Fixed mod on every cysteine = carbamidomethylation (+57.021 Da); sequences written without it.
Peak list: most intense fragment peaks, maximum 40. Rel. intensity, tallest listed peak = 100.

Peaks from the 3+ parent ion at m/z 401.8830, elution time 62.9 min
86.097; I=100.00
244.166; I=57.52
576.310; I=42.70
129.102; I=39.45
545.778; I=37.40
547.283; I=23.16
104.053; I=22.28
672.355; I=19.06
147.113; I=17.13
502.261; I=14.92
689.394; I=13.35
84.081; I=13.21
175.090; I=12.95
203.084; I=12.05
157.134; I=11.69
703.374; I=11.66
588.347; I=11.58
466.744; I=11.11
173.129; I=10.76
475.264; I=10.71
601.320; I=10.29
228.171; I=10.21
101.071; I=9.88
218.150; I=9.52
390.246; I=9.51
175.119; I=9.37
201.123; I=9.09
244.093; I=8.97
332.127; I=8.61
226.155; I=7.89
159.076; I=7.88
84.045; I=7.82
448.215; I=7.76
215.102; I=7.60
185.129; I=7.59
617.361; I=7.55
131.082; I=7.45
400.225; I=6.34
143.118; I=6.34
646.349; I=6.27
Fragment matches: y1 +K (147.113); y3 +SR (390.246); y5 +GE (576.310); y6 +I (689.394); y8^2+ +DQ (466.744); y9^2+ +A (502.261); y10^2+ +S (545.778); b2 +LS (201.123); y1-H2O (129.102); y7-H2O^2+ (400.225); a2 (173.129); a3 (244.166); internal-SA-CO (131.082); internal-SA (159.076); internal-DQ (244.093); E-H2O immonium (84.045); K-NH3 immonium (84.081); L/I immonium (86.097); Q immonium (101.071)
Candidate: LSADQIGESRK, 0.99
Theoretical neutral mass: 1202.6255 Da; Precursor error: +1.4 ppm; Cleavages seen: 7 of 10; Observed mass: 1202.627 Da

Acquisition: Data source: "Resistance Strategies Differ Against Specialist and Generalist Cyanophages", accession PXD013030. Proteins were cut into peptides with trypsin. The instrument in this experiment was Q Exactive; ions were fragmented by HCD.